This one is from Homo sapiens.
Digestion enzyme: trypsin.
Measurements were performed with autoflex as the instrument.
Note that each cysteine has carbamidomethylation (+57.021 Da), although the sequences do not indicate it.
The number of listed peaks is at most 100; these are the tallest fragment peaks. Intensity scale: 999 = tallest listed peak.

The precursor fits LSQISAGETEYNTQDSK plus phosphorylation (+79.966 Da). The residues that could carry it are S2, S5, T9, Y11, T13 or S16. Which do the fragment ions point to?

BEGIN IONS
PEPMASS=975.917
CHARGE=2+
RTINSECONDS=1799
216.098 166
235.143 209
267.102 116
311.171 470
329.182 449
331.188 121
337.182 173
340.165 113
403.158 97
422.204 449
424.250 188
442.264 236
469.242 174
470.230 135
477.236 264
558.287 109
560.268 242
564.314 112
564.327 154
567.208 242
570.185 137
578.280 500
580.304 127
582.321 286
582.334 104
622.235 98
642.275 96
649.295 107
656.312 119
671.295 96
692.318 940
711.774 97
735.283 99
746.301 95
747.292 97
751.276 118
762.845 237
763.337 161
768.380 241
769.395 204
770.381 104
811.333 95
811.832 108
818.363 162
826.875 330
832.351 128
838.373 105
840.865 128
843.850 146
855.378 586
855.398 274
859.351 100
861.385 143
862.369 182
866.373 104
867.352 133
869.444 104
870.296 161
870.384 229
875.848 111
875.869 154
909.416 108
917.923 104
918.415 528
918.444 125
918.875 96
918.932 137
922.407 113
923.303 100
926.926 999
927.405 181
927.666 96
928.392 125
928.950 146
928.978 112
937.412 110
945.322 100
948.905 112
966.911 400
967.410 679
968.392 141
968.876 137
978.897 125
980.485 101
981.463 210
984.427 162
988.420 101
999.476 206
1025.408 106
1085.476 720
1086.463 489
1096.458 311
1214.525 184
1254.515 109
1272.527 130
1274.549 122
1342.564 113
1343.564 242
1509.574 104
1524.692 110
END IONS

b3 at 329.182, b4 at 442.264 and y15^2+ at 875.869 can be matched with the modification on S5, but not with it on S2. y9 at 1085.476, y10 at 1214.525 and y12 at 1342.564 can be matched with the modification on S5, but not with it on T9. S5 accounts for y7 at 855.378, y9 at 1085.476 and b10 at 1096.458, which Y11 cannot do. With the modification at S5, the peptide reads LSQIS(+79.97)AGETEYNTQDSK.

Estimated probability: 99%
Assigned peaks:
216.10: int SQ
311.17: b3-H2O
329.18: b3
424.25: b4-H2O
442.26: b4
477.24: y4
560.27: y5-H2O
578.28: y5
582.32: b6-H3PO4
692.32: y6
762.85: y14-H3PO4^2+
768.38: b8-H3PO4
811.83: y14^2+
826.88: y15-H3PO4^2+
838.37: y7-NH3
855.38: y7
866.37: b8
867.35: y15-NH3^2+
869.44: b9-H3PO4
870.38: y16-H3PO4^2+
875.87: y15^2+
926.93: prec-H3PO4^2+
966.91: prec-H2O^2+
967.41: b9
984.43: y8
1085.48: y9
1096.46: b10
1214.53: y10
1254.52: y11-NH3
1342.56: y12
1509.57: y13
1524.69: y14-H3PO4